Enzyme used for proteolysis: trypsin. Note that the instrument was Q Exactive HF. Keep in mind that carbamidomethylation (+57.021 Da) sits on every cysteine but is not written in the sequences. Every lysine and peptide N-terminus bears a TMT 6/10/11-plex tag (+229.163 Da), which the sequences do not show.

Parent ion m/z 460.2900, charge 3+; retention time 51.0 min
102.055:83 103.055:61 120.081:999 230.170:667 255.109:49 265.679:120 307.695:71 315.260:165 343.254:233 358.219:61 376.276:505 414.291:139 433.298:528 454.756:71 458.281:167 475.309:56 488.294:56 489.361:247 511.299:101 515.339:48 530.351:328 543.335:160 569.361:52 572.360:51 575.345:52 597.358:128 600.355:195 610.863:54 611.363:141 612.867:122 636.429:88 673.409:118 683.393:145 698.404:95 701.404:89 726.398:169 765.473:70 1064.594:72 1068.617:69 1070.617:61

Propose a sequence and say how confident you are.
LDREFLK, 99%

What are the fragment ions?
m/z 120.08: imm(F)
m/z 230.17: whole tag
m/z 376.28: y1
m/z 489.36: y2
m/z 343.25: b1
m/z 726.40: b4-17
m/z 458.28: b2
m/z 315.26: a1
m/z 597.36: b3-17
m/z 636.43: y3
m/z 102.06: imm(E)
m/z 307.70: b3^2
m/z 765.47: y4